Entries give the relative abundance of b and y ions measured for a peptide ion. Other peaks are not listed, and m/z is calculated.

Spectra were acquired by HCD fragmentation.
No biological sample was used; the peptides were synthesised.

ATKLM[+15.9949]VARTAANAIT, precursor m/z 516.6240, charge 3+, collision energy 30
120.07 31 y1+
173.09 2 b2+
233.15 4 y2+
301.19 2 b3+
414.27 4 b4+
444.26 1 b8++
494.78 1 b9++
530.30 7 b10++
561.31 2 b5+
565.82 22 b11++
622.84 100 b12++
658.36 81 b13++
660.37 2 b6+
714.90 2 b14++
731.41 1 b7+
887.51 1 b8+
988.56 1 b9+
1059.60 1 b10+
1130.64 1 b11+
1244.68 1 b12+
1315.72 2 b13+

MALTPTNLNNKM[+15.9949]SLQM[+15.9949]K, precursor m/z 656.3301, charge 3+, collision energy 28
147.11 18 y1+
203.08 45 b2+
294.15 5 y2+
316.17 21 b3+
417.22 12 b4+
514.27 4 b5+
599.82 4 b11++
676.84 7 y11++
727.36 10 y12++
769.36 3 y6+
773.39 3 b14++
775.89 100 y13++
826.41 41 y14++
837.42 3 b15++
842.44 4 b8+
882.95 28 y15++
897.45 4 y7+
918.47 14 y16++
1011.50 3 y8+
1125.54 4 y9+

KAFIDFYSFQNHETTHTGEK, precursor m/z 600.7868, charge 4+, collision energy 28
147.11 29 y1+
333.18 7 y3+
434.22 17 y4+
460.29 6 b4+
500.24 7 b12+++
505.90 10 y13+++
520.24 13 y9++
560.25 7 y14+++
571.28 7 y5+
575.32 56 b5+
577.27 14 y10++
641.29 16 y11++
672.33 9 y6+
714.83 32 y12++
722.39 56 b6+
758.34 100 y13++
773.38 10 y7+
839.88 31 y14++
885.45 13 b7+
902.42 16 y8+
913.41 9 y15++
970.92 11 y16++

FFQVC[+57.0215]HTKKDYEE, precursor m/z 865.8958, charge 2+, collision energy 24
277.10 4 y2+
295.14 6 b2+
423.20 17 b3+
440.17 6 y3+
522.27 6 b4+
555.19 3 y4+
588.80 4 b9++
605.26 2 y9++
646.32 10 b10++
654.80 3 y10++
682.30 3 b5+
683.29 12 y5+
718.83 22 y11++
727.85 40 b11++
792.36 100 y12++
792.37 100 b12++
811.38 7 y6+
819.36 5 b6+
912.43 8 y7+
920.41 7 b7+
1048.50 8 b8+
1049.49 11 y8+
1176.60 7 b9+
1209.52 14 y9+
1291.63 8 b10+
1308.59 10 y10+
1436.65 3 y11+
1454.69 3 b11+

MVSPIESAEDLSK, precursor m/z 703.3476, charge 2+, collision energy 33
147.11 22 y1+
231.12 90 b2+
234.14 23 y2+
318.15 38 b3+
347.23 19 y3+
415.20 2 b4+
462.26 20 y4+
496.25 10 y9++
528.29 2 b5+
544.78 76 y10++
588.29 34 y11++
591.30 18 y5+
657.33 2 b6+
662.34 24 y6+
749.37 70 y7+
878.41 100 y8+
944.44 1 b9+
991.49 44 y9+
1088.55 65 y10+
1175.58 66 y11+
1274.65 6 y12+

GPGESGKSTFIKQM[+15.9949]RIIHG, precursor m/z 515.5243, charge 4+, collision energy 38
155.08 70 b2+
212.10 28 b3+
213.10 100 y2+
326.18 10 y3+
341.15 10 b4+
428.18 4 b5+
499.78 21 y8++
556.32 13 y9++
573.65 8 y15+++
595.37 11 y5+
629.86 11 y10++
635.67 14 y17+++
680.38 9 y11++
723.90 26 y12++
816.46 7 y14++
859.97 9 y15++
870.46 16 y7+
998.56 9 y8+